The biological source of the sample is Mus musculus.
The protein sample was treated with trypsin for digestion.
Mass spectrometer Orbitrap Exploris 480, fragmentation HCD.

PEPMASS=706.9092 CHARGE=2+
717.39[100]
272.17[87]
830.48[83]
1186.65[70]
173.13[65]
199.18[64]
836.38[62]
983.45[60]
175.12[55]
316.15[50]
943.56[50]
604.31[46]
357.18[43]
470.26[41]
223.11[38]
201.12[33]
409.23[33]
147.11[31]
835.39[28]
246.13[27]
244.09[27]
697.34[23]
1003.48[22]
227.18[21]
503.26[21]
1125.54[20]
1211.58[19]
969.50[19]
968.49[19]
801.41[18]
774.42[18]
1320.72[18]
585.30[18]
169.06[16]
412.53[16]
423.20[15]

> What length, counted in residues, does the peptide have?
12 residues long.

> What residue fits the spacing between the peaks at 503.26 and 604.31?
The step is 101.05; threonine (T) has residue mass 101.05 and matches it.

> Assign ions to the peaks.
y1 175.12 | a2 199.18 | b2 227.18 | internal INE 357.18 | b4 470.26 | y4 503.26 | y5 604.31 | y6 717.39 | y7 830.48 | y8 943.56 | y10 1186.65

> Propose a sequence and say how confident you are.
IINELILTAQER
Reliability: near certain

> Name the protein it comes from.
Far upstream element (FUSE) binding protein 3 (Fubp3, Q3TIX6), residues 316 to 327.

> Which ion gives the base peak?
The identity of the m/z 717.39 peak is y6: the last 6 residues (LTAQER), charge 1+.

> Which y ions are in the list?
y1, y4, y5, y6, y7, y8 and y10.

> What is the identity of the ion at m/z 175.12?
For m/z 175.12, the assignment is y1: the last residue (R), charge 1+.